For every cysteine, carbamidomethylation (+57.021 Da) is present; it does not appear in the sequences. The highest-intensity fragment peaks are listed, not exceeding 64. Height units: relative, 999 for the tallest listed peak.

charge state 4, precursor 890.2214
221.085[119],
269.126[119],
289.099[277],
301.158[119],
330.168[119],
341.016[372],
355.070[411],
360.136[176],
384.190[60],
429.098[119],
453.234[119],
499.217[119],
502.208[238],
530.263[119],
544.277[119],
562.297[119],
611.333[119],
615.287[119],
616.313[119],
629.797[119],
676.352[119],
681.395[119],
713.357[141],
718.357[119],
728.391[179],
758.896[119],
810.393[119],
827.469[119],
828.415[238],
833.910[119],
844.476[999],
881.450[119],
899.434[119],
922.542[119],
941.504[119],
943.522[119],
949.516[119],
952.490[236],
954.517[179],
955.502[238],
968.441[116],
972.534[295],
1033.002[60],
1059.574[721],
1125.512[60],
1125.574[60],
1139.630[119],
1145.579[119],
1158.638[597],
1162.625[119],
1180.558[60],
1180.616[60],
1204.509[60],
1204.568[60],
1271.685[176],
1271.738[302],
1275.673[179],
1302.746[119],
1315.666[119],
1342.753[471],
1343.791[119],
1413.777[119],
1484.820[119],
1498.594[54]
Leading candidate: SELSQSTLTTINLGAGVIAGCAAAIVSQPADTLLSK
Probability correct: 90%
Monoisotopic mass: 3556.8658 Da
Error: -2.6 ppm
Share of listed intensity explained: 45%
Backbone bonds with an ion: 10 of 35
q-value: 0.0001
Precursor neutral mass: 3556.856 Da
Order not fixed by the main ion series: S1-L3, S4-V17, I18-C21, P29-K36
Ions assigned:
mz,ion
289.099,int AGC
330.168,b(3)
360.136,int AGCA
384.190,int SQPA
828.415,b(8)-18
844.476,y(8)
943.522,y(19)^2
954.517,y(9)-18
955.502,y(9)-17
972.534,y(9)
1059.574,y(10)
1158.638,y(11)
1271.738,y(12)
1342.753,y(13)
1413.777,y(14)
1484.820,y(15)

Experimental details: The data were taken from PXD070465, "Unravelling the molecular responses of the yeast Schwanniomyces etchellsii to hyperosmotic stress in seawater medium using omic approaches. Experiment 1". Sample details: organism: Schwanniomyces etchellsii; strain: CECT 11406; material: yeast cells. The proteins had been digested by trypsin. Instrument | TripleTOF 6600+.